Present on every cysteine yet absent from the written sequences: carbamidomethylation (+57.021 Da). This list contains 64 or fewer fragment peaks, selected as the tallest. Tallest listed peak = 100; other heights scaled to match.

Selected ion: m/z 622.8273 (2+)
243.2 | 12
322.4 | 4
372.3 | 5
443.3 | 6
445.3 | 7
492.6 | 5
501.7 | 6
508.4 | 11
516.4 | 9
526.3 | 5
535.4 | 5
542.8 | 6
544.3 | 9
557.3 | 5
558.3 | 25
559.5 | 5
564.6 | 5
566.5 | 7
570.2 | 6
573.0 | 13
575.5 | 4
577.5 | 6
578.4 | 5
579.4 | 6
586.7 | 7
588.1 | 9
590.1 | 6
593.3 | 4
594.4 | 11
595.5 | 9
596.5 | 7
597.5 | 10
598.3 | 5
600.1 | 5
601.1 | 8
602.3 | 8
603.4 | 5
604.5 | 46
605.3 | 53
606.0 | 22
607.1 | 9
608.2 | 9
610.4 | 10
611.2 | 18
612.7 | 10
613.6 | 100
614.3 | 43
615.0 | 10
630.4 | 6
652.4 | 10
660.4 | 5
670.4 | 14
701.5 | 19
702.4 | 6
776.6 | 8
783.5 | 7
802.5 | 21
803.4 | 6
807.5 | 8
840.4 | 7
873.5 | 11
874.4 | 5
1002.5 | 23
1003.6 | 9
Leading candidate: LEEATANAGAVAK - almost certain, 99%
Mods: none
Formula: C52H89N15O20
Theoretical neutral mass: 1243.6408 Da
Bond coverage: 8 of 12
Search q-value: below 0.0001
Observed mass: 1243.640 Da
Order not shown by the fragments: G9-K13
Explained peaks:
445.3: y5
516.4: y6 +A
630.4: y7 +N
701.5: y8 +A
802.5: y9 +T
873.5: y10 +A
1002.5: y11 +E
566.5: y12++ +E
243.2: b2 +LE
372.3: b3 +E
443.3: b4 +A
544.3: b5 +T
526.3: b5-H2O
840.4: b9-NH3
613.6: precursor-H2O++
702.4: y8 M+1
803.4: y9 M+1
874.4: y10 M+1
1003.6: y11 M+1

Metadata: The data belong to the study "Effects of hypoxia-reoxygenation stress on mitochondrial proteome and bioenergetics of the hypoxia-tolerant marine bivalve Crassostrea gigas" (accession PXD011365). Biological source: Magallana gigas. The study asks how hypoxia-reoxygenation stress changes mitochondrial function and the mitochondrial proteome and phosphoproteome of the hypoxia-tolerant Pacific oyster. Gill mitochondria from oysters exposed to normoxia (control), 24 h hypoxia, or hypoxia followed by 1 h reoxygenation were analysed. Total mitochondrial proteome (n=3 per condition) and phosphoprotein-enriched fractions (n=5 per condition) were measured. Sample conditions: material: gill mitochondria; extract: phosphoprotein-enriched mitochondrial proteins. The proteins were cleaved with trypsin. The fragment scans are low resolution (about ±0.5 m/z).